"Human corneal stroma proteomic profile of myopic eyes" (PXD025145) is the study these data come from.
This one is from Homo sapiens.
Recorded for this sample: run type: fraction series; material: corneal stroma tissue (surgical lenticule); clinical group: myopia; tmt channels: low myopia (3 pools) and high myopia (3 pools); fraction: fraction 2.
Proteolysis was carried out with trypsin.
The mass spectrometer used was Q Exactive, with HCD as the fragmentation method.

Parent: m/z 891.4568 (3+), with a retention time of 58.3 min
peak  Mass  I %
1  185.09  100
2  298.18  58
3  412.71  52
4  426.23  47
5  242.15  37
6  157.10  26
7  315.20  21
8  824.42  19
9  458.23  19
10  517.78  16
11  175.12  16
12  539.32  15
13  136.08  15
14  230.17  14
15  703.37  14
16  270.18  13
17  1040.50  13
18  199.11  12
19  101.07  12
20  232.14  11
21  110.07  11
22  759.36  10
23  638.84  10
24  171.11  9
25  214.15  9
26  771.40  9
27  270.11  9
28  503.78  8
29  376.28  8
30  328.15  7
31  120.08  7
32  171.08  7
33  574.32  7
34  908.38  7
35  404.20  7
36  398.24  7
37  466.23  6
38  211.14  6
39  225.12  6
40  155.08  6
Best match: [+229.1629]-REHGDPLIEELNPGDALEPEGR - probable
Mods: a TMT 6/10/11-plex tag on the N-terminus; Calculated monoisotopic mass: 2671.3405 Da; Mass error: +3.0 ppm; Matched intensity: 33%; Cleavages seen: 10 of 21; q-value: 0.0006; Protein: Cartilage acidic protein 1 (CRTAC1, Q9NQ79); Protein positions: 382-403; Taxon: Homo sapiens; Residues whose order the peaks leave open: R1-D5, P6-L7, L11-N12, P13-D15, A16-E18, P19-E20
Assigned peaks:
imm(H): 110.07
y1: 175.12
cleaved tag: 230.17
y2: 232.14
int(GDP): 270.11
b5-NH3^2: 404.20
b5^2: 412.71
y4: 458.23
b7^2: 517.78
b8^2: 574.32
b9^2: 638.84
b10^2: 703.37
y7: 771.40
b5: 824.42
y10: 1040.50